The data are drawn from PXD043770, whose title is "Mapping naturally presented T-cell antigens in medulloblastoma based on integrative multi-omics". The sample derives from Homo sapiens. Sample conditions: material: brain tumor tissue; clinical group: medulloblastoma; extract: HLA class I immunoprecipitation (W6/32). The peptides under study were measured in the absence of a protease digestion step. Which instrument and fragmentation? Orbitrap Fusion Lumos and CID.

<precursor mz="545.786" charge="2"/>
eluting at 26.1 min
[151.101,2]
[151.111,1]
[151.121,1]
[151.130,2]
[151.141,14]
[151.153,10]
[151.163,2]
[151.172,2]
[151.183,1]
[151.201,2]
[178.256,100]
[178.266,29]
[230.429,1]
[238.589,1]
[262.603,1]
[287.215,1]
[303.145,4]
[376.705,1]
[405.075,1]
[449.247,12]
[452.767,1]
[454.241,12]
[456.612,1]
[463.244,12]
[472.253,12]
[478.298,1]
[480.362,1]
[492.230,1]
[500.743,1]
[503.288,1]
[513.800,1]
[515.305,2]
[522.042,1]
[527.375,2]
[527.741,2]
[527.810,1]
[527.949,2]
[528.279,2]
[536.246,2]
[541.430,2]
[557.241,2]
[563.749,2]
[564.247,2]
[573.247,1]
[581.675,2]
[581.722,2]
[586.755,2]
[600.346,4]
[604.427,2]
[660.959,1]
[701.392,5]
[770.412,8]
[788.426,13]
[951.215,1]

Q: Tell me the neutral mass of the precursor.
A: Result 1089.557 Da; calc: (m/z − 1.00728) × 2.

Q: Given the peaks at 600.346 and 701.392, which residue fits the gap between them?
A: The separation is 101.046, consistent with threonine (T) at residue mass 101.048.

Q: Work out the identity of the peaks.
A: 303.145 y2 +HF, 472.253 b4, 600.346 b5 +K, 701.392 b6 +T, 788.426 b7 +S, 463.244 b8^2 +H, 454.241 b4-H2O, 770.412 b7-H2O

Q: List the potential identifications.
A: VRDTKTSHF, secure